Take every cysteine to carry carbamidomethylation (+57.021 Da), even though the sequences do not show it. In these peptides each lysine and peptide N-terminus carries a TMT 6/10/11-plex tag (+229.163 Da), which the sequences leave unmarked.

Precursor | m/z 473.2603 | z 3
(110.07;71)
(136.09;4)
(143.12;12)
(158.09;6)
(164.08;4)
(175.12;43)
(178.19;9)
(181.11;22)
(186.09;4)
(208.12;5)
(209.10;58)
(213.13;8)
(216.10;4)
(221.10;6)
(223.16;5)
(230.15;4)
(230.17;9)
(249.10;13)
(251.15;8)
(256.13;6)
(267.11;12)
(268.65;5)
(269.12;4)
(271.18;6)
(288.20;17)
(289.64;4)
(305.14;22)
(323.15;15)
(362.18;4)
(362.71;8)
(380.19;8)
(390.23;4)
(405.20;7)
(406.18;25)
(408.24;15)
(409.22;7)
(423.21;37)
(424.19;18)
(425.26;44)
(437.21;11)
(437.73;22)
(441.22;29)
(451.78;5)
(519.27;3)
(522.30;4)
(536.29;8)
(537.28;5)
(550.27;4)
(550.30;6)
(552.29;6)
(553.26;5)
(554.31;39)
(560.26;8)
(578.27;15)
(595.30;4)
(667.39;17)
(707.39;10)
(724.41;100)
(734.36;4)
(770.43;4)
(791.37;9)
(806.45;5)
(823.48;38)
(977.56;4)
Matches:
* DSVYGLELHR, 0.45
* DSVYGLEHLR, 0.30
* DSYVGLELHR, 0.20
Two adjacent residues could be the other way round.
Measured neutral mass: 1416.759 Da
Fragment ions for the first candidate: imm H at 110.07, y1-NH3 at 158.09, y1 at 175.12, y3++ at 213.13, int(LH-CO) at 223.16, tag ion at 230.17, int(LH) at 251.15, y4-H2O++ at 268.65, int(ELH-H2O) at 362.18, y6++ at 362.71, int(ELH) at 380.19, y3-NH3 at 408.24, y3 at 425.26, y4-H2O at 536.29, y4-NH3 at 537.28, y4 at 554.31, y5 at 667.39, y6-NH3 at 707.39, y6 at 724.41

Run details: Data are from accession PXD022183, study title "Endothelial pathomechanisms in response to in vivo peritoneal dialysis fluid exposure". The origin of the sample is Homo sapiens. Proteins were digested with trypsin. Precursors were fragmented using HCD; instrument: Q Exactive.